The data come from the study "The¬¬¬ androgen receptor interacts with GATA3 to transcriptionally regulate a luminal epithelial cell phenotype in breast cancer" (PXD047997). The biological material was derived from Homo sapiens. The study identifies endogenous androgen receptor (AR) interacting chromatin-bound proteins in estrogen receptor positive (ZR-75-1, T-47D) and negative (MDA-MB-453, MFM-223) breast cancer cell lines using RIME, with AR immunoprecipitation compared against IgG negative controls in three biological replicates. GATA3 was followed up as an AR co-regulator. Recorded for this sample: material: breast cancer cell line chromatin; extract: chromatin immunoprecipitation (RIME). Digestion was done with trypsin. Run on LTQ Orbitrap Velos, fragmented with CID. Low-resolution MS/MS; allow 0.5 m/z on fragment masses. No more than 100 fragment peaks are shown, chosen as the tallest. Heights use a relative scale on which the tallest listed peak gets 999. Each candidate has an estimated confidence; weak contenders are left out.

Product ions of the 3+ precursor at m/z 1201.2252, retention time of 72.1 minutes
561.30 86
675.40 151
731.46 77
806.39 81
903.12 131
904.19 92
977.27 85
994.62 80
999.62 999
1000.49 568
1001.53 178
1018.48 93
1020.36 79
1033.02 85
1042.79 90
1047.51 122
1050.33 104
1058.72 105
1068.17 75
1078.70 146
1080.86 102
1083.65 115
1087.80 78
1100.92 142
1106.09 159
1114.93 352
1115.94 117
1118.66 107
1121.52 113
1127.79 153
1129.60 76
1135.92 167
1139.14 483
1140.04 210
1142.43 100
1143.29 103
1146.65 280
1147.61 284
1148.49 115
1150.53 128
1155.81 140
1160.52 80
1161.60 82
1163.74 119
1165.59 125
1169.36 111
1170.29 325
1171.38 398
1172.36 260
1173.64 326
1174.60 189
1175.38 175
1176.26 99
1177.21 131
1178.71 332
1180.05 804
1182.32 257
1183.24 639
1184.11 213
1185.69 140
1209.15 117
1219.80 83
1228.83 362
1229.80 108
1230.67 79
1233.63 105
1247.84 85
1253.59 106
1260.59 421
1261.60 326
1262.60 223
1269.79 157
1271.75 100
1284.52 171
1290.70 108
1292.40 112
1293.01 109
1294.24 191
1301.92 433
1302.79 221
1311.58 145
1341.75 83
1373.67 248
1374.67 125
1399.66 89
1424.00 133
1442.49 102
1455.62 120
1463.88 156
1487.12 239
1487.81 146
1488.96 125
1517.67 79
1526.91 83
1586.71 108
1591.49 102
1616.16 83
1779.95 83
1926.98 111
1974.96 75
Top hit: ADAQQN(+0.98)KFNKDQQSAFYEILNM(+15.99)PN(+0.98)LNEEQR
Assignment confidence: unlikely, 10%
Runners-up: ADAQQN(+0.98)KFNKDQQSAFYEILNM(+15.99)PNLN(+0.98)EEQR, unlikely, 10%; ADAQ(+0.98)QNKFNKDQQSAFYEILNM(+15.99)PN(+0.98)LNEEQR, unlikely, 5%; ADAQQNKFN(+0.98)KDQQ(+0.98)SAFYEILNM(+15.99)PNLNEEQR, unlikely, 5%
Precursor neutral mass: 3600.654 Da
Peak annotations under the best match: 999.62 y(16)^2+, 1301.92 b(22)^2+, 1171.38 y(19)^2+ or b(20)^2+, 1228.83 y(20)^2+, 1114.93 b(19)^2+, 1261.60 y(10) or b(11), 1147.61 y(9), 1146.65 b(10), 675.40 y(5), 1487.81 y(12), 903.12 b(16)-18^2+, 1374.67 y(11), 1488.96 y(12) iso1, 1148.49 y(9) iso1, 1926.98 y(15), 1233.63 a(11), 1018.48 b(9), 561.30 y(4), 1779.95 y(14), 1517.67 b(13)